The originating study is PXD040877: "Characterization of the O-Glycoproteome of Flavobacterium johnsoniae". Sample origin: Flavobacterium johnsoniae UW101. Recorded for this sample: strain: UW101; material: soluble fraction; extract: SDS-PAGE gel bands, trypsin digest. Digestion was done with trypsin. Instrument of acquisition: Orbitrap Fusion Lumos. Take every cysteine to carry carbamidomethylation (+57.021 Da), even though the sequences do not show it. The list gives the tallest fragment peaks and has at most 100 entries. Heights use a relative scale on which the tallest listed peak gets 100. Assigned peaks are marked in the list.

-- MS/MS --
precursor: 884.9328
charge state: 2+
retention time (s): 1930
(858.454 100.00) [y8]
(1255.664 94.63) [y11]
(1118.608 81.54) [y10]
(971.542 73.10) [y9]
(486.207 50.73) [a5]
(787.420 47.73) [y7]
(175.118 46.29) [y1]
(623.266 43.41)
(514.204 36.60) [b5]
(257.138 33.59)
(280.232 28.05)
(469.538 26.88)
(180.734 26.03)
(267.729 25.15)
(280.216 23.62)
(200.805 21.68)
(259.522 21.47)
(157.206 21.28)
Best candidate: GFDGHHFIAGLASHFR
P(correct): 90%
Other possibilities: none close
Mods: none | Monoisotopic mass: 1767.8594 Da | Precursor mass error: -4.7 ppm | Intensity explained: 66% | Bonds covered: 6 of 15 | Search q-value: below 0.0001 | From protein: DNA polymerase III subunit gamma/tau (dnaX, A5FB95) | Protein positions: 264-279 | Species: Flavobacterium johnsoniae | Residues whose order the peaks leave open: G1-H5, G10-F15